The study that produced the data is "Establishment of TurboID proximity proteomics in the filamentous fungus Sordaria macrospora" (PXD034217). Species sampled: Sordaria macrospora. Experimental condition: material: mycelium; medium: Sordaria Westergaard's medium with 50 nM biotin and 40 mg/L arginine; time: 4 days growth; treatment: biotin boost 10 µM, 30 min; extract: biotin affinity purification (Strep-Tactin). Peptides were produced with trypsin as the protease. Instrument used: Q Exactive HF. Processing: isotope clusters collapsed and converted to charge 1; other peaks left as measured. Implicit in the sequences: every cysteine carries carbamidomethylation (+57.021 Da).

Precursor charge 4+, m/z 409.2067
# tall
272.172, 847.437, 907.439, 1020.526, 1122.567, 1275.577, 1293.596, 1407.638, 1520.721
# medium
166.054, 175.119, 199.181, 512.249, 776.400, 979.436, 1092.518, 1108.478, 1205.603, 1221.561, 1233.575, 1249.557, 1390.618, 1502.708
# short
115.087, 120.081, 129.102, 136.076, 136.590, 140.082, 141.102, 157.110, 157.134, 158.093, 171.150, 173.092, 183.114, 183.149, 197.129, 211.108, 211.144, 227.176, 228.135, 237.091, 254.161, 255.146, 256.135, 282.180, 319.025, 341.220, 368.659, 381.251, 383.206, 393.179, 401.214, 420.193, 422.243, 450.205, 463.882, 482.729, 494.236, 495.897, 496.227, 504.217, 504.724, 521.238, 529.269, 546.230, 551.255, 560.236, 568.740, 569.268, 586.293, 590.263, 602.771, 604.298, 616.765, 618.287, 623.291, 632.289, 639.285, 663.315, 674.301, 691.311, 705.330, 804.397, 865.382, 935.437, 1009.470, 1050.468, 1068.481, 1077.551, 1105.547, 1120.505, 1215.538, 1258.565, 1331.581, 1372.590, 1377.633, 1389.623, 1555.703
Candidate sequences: unassigned
Neutral mass: 1632.798 Da